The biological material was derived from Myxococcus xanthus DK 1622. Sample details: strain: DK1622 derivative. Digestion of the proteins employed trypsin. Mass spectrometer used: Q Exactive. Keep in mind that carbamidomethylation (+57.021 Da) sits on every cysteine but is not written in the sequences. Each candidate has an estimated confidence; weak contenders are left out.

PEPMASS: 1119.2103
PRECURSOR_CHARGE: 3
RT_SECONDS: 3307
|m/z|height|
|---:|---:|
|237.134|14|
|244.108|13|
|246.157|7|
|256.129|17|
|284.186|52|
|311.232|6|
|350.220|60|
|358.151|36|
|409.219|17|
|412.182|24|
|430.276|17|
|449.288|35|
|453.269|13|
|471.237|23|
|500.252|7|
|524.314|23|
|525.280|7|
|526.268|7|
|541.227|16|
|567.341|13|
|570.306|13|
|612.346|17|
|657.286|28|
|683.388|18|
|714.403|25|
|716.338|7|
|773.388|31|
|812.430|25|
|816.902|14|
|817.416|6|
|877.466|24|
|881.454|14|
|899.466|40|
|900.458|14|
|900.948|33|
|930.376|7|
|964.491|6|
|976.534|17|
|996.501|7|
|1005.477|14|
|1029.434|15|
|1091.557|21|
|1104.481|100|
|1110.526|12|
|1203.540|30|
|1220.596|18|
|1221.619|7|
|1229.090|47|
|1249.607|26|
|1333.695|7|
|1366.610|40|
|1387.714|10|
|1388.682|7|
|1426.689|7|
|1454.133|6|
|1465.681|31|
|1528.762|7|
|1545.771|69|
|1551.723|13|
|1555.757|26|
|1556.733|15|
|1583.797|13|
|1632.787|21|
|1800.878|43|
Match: LVHVYAESPPEGFEPASPDLEDVYFHALAR
Assignment confidence: 99%
Formula: C155H223N37O47
Error: -3.2 ppm
Share of listed intensity explained: 55%
Observed mass: 3354.609 Da
Residues whose order the peaks leave open: L1-H3, P10-F13, P15-A16, P18-D19, A27-L28, A29-R30
Marked peaks: 237.134 VH internal; 246.157 y2; 256.129 PAS internal; 350.220 b3; 430.276 y4; 449.288 b4; 471.237 HVYA internal; 567.341 y5; 612.346 b5; 657.286 PPEGFE internal; 683.388 b6; 714.403 y6; 716.338 y12-NH3(2+); 773.388 y13(2+); 812.430 b7; 816.902 y14(2+); 877.466 y7; 881.454 b8-H2O; 899.466 b8; 900.948 y16(2+); 976.534 y8; 996.501 b9; 1091.557 y9; 1220.596 y10; 1229.090 y22(2+); 1333.695 y11; 1426.689 b13; 1528.762 y13-NH3; 1545.771 y13; 1555.757 b14; 1632.787 y14; 1800.878 y16